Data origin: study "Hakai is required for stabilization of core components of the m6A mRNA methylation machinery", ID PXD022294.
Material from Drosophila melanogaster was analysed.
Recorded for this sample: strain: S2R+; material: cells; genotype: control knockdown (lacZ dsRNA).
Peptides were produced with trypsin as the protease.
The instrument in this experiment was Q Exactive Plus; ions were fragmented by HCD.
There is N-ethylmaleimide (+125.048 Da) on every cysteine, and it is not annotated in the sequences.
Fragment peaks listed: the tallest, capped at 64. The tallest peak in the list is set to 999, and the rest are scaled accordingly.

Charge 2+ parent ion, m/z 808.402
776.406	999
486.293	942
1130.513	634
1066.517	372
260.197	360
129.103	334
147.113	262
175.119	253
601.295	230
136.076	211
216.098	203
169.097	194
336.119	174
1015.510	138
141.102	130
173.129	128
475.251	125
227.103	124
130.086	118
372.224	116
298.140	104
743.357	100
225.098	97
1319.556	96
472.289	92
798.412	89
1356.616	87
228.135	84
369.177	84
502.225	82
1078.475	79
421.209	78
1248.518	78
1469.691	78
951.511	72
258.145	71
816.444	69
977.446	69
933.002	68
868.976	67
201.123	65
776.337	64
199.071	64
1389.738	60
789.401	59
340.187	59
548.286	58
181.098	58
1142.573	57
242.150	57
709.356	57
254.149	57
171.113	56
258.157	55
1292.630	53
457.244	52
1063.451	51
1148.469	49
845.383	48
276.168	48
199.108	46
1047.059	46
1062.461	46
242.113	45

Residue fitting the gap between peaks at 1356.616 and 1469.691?
The step is 113.075; leucine or isoleucine (L/I) has residue mass 113.084 and matches it.

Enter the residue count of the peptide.
14 amino acid residues.

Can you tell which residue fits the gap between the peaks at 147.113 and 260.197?
Observed difference: 113.084. Matching residue: leucine or isoleucine (L/I). Residue mass: 113.084.

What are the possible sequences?
TRDEVPM(ox)LGDPELK
Certainty: high

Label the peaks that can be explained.
129.10: y1-H2O
130.09: y1-NH3
147.11: y1
258.16: b2
260.20: y2
340.19: int(PEL)
486.29: y4
502.23: b4
601.30: b5
776.41: prec-CH4SO 2+
845.38: b7
951.51: y9-CH4SO
1015.51: y9
1066.52: b10-CH4SO
1130.51: b10
1356.62: b12
1469.69: b13

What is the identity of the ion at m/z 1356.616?
For m/z 1356.616, the assignment is b12: the first 12 residues (TRDEVPMLGDPE), charge 1+.

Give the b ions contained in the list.
b2, b4, b5, b7, b10, b12 and b13.

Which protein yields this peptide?
Bifunctional glutamate/proline--tRNA ligase (GluProRS, P28668), residues 656 to 669.